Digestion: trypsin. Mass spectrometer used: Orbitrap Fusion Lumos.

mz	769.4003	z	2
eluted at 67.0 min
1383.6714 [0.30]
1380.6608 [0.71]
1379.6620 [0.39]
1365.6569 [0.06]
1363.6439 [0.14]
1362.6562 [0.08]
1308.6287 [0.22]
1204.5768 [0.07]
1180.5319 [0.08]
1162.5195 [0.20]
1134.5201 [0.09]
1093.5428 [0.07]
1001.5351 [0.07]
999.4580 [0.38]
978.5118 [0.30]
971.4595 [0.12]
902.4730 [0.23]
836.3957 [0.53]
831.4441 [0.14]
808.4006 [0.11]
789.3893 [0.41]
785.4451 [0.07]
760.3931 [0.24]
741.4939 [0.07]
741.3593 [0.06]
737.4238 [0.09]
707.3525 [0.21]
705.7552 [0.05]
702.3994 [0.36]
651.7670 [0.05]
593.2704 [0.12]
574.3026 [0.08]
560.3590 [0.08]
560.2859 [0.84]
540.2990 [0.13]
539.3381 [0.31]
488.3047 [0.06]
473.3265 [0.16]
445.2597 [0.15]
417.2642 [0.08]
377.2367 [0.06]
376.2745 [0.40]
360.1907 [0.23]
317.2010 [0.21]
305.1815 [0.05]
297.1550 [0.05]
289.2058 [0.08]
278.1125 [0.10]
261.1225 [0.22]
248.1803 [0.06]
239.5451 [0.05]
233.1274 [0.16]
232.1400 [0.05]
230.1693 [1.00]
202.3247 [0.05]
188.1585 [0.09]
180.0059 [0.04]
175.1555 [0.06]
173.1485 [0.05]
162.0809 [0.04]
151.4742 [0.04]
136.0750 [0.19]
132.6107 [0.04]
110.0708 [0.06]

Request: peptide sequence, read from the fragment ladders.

The precursor, m/z 769.4003 with charge state 2+, has neutral mass 1536.786 Da.

With water plus a proton (19.018) as the starting point, the y ladder from the C-terminus reads:
y1 376.2745: +357.2567 = K(+229.16)
y2 539.3381: +163.0636 = Y
y3 702.3994: +163.0613 = Y
y4 831.4441: +129.0447 = E
y5 978.5118: +147.0677 = F
y6 1093.5428: +115.0310 = D
Mass difference, last y ion to MH+: 444.25 = a mass that would fit N + T, or Q + S, after taking off the terminal +229.16

Series: b; read from: N-terminus; start: a proton (1.007):
b1 317.2010: +316.1937 = S with the terminal +229.16
b2 445.2597: +128.0587 = Q
b3 560.2859: +115.0262 = D
b4 707.3525: +147.0666 = F
b5 836.3957: +129.0432 = E
b6 999.4580: +163.0623 = Y
b7 1162.5195: +163.0615 = Y
How far from the last b ion to MH+ minus water? 357.26 = K(+229.16)

The matched peptide is (tmt)-SQDFEYYK(tmt), calculated mass 1536.787 Da.

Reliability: confident, 99%
Identified fragments: 376.2745 (y1 +K(tmt)) | 539.3381 (y2 +Y) | 702.3994 (y3 +Y) | 831.4441 (y4 +E) | 978.5118 (y5 +F) | 1093.5428 (y6 +D) | 317.2010 (b1 +(tmt)-S) | 445.2597 (b2 +Q) | 560.2859 (b3 +D) | 707.3525 (b4 +F) | 836.3957 (b5 +E) | 999.4580 (b6 +Y) | 1162.5195 (b7 +Y) | 1204.5768 (y7-NH3) | 289.2058 (a1) | 417.2642 (a2) | 808.4006 (a5) | 971.4595 (a6) | 1134.5201 (a7) | 760.3931 (precursor-H2O++) | 136.0750 (imm(Y)) | 230.1693 (tag ion)